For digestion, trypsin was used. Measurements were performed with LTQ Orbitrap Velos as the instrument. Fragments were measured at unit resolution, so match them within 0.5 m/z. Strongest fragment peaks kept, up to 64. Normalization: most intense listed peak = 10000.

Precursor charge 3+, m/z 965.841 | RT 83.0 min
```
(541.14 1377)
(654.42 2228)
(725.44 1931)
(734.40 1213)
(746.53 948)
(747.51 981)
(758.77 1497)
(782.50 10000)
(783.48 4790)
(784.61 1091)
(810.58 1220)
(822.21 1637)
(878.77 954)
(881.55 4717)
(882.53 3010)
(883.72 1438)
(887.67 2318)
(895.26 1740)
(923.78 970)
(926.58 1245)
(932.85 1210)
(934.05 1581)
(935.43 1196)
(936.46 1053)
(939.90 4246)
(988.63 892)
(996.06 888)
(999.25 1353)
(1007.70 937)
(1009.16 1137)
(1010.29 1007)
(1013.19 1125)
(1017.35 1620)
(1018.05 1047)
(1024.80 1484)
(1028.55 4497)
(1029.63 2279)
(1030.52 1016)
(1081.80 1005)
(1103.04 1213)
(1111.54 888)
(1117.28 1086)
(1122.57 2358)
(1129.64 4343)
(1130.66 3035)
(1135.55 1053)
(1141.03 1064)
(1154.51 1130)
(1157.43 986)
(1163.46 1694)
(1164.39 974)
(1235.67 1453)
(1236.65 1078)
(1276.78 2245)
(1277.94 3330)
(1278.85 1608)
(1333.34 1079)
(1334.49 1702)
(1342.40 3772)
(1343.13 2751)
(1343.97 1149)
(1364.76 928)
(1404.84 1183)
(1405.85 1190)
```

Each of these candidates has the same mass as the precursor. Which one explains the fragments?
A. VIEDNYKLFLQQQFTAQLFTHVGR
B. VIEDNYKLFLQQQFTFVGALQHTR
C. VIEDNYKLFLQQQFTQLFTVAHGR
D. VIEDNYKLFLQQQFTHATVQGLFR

Answer: B (VIEDNYKLFLQQQFTFVGALQHTR). How many b and y ions match? 18 for A, 23 for B, 17 for C and 17 for D.

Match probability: 99%
Fragment ions: 654.42 y5 | 725.44 y6 | 782.50 y7 | 881.55 y8 | 1028.55 y9 | 1129.64 y10 | 1276.78 y11 | 1404.84 y12 | 887.67 y15++ | 1081.80 y18++ | 1163.46 y19++ | 1277.94 y21++ | 1342.40 y22++ | 734.40 b6 | 1122.57 b9 | 1235.67 b10 | 746.53 b12++ | 810.58 b13++ | 783.48 y7 M+1 | 882.53 y8 M+1 | 1029.63 y9 M+1 | 1130.66 y10 M+1 | 1236.65 b10 M+1 | 1405.85 y12 M+1